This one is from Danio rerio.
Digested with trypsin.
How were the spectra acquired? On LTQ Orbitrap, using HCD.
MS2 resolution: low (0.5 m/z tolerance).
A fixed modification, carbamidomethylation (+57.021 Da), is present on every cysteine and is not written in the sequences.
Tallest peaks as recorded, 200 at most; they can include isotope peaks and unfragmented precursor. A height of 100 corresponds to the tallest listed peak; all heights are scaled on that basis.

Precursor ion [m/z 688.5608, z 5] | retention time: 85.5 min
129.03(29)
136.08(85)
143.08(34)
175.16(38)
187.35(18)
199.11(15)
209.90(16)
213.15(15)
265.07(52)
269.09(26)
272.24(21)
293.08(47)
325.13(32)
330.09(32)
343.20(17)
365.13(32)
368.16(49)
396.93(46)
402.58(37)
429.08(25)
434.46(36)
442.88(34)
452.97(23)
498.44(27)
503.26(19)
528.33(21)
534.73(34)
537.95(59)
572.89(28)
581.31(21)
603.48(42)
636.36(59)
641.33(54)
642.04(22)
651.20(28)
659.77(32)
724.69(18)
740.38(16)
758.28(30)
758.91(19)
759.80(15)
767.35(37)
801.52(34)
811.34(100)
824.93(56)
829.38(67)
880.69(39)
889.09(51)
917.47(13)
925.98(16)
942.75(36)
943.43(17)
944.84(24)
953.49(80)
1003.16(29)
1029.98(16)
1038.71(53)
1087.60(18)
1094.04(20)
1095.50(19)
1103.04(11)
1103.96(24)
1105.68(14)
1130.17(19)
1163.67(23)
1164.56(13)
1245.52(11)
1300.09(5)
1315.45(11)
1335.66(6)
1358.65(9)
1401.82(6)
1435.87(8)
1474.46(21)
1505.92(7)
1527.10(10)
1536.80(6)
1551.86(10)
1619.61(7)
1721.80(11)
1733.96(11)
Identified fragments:
136.08 imm Y
175.16 y1
199.11 b1
265.07 b4(2+) or y4(2+)
272.24 y2
429.08 b3
528.33 y4 or b4
534.73 y8(2+)
603.48 y9(2+)
636.36 y15(3+) or b16(3+)
641.33 b5
767.35 b13(2+) or y12(2+)
811.34 b7-H2O
824.93 y13(2+)
829.38 b7
942.75 b8
953.49 y15(2+) or b16(2+)
1003.16 y16(2+)
1038.71 y17(2+)
1087.60 b9-H2O
1094.04 y18-H2O(2+)
1103.04 y18(2+)
1105.68 b9
1335.66 a11
1401.82 y11-H2O
1505.92 y25(2+)
Ranked matches:
1. (+42.01)-RTEVLTSLYEEAVKEDNTIHWTRPQKPR | weak, 45%
Precursor neutral mass: 3437.768 Da